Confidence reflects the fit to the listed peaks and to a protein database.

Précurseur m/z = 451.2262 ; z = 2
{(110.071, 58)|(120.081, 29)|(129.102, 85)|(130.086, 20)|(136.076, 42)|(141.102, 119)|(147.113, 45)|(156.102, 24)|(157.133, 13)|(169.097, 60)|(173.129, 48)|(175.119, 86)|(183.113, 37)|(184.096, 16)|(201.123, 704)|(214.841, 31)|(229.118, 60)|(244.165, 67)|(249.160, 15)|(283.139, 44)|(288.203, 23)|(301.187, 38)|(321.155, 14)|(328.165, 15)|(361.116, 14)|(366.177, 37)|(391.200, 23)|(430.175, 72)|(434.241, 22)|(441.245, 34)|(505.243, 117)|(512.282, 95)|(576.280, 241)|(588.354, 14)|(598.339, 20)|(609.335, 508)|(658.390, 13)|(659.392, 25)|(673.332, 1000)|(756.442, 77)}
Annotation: 673.332 [y6], 201.123 [a2], 609.335 [y6-CH4SO], 576.280 [y5], 141.102 [PA-CO internal], 505.243 [y4], 512.282 [y5-CH4SO], 129.102 [y1-H2O], 430.175 [PANM(+15.99) internal], 244.165 [y2], 169.097 [PA internal], 229.118 [b2], 147.113 [y1], 283.139 [PAN internal], 441.245 [y4-CH4SO], 391.200 [y3], 130.086 [y1-NH3]
Leading candidate: DLPANM(+15.99)PK, probability 0.98
Mass error: +0.4 ppm
Intensity explained: 82%
Bond coverage: 6 of 7
Protein: Decorin (dcn.L, Q66J59)
Taxon: Xenopus laevis

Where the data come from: The sample was prepared from Xenopus laevis. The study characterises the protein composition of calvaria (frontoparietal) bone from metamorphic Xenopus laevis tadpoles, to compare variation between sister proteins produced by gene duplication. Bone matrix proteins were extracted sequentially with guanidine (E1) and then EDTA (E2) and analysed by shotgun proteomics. Sample conditions: material: calvaria bone (frontoparietal); time: stage NF60 (metamorphic tadpole). Digestion was done with trypsin. Instrument | Q Exactive HF-X. Note that fragments of known charge are reported as if singly charged.